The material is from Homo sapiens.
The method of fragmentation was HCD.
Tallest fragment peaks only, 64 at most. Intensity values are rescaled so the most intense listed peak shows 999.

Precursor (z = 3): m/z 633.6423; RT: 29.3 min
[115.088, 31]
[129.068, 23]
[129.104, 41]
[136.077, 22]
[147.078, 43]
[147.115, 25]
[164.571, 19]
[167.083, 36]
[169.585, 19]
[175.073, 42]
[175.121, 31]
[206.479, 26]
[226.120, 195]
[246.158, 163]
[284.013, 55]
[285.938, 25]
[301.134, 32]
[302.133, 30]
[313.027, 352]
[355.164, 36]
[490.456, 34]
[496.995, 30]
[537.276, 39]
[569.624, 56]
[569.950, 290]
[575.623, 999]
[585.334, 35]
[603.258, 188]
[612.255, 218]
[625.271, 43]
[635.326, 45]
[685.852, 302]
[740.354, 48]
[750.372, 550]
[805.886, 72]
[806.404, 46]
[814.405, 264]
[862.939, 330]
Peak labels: y_1 = 175.121 | y_2 = 246.158 | y_11++ = 635.326 | y_12++ = 685.852 | y_13++ = 750.372 | y_14++ = 814.405 | y_15++ = 862.939 | y_15+++ = 575.623 | b_2 = 175.073 | y_14-NH3++ = 805.886 | a_2 = 147.078 | int. PQ = 226.120 | int. PQE = 355.164
Top hit: SSPQETTQSRPMPPEAR
Match confidence: 0.90
Formula: C77H127N25O29S | Calculated monoisotopic mass: 1897.8952 Da | Backbone bonds with an ion: 7 of 16 | Taxon: Homo sapiens | Order not fixed by the main ion series: T7-E15